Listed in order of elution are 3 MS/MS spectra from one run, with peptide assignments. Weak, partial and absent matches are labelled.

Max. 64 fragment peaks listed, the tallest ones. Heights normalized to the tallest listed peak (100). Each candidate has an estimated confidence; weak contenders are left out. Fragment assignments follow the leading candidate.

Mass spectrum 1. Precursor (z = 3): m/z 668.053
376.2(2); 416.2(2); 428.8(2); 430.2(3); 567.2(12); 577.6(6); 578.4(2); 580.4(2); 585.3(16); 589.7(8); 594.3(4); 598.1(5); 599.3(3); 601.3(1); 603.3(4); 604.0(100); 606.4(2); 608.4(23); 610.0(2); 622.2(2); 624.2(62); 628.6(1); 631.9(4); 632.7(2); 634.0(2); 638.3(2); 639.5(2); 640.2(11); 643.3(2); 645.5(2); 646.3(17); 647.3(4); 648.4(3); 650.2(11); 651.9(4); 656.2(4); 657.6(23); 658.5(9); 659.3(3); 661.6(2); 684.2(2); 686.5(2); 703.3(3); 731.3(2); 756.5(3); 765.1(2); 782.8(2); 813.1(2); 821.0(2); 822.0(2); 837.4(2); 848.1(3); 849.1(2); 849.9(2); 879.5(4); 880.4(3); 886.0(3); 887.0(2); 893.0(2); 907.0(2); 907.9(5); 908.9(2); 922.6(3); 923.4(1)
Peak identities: none
Ranking: not identified

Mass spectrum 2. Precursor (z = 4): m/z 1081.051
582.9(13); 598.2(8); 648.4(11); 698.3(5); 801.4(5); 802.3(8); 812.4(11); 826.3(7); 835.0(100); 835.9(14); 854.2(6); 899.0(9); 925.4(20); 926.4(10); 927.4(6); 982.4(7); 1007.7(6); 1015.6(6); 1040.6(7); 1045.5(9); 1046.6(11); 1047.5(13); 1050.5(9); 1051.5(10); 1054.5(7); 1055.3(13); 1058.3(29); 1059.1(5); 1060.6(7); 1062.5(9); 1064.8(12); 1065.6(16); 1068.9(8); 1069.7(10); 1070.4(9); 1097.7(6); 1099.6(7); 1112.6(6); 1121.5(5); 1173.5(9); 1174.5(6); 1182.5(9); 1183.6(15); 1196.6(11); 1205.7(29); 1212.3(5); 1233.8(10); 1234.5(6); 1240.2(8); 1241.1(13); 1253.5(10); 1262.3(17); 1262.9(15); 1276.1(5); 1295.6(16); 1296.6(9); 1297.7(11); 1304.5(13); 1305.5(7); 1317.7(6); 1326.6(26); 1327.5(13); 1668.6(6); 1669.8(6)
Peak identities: none
Ranking: unidentified

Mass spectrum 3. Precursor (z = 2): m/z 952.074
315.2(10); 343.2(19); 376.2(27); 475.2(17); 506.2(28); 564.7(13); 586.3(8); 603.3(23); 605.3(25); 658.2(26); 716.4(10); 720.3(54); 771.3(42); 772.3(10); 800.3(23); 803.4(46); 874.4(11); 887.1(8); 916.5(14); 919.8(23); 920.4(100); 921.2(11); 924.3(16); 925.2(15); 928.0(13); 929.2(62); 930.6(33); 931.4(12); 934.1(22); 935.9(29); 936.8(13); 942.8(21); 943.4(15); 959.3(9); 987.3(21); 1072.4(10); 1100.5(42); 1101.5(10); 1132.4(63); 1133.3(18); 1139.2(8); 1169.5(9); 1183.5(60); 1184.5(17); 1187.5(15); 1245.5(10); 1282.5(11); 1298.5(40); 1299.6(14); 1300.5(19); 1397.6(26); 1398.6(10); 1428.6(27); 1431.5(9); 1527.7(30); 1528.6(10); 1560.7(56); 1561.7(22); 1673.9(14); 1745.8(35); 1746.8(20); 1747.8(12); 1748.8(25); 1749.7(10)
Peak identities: a1 (315.2); b1 (343.2); y5-NH3 (586.3); y5 (603.3); y6 (716.4); y7 (803.4); precursor-H2O^2 (942.8); b6 (1100.5); b6 M+1 (1101.5); b7 (1187.5); y11 (1431.5); y12 (1560.7); y12 M+1 (1561.7)
Ranking:
#1 [TMT6plex]-IESLAK[TMT6plex]SLEDALR (very weak)

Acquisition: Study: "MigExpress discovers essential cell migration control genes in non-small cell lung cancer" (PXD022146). The sample was taken from Homo sapiens. Proteomes of 54 non-small cell lung cancer cell lines, classed by measured migration speed, were profiled to find genes whose expression differs between fast- and slow-migrating cells. Cell lines were multiplexed with TMT10plex together with a pooled reference, and each plex was fractionated before LC-MS. Sample details: material: cultured cells (cell lysate); medium: RPMI with 10% FBS. Digestion protease: trypsin. Spectra from Orbitrap Fusion Lumos, fragmentation method CID. Expect fragment mass errors of up to 0.5 m/z.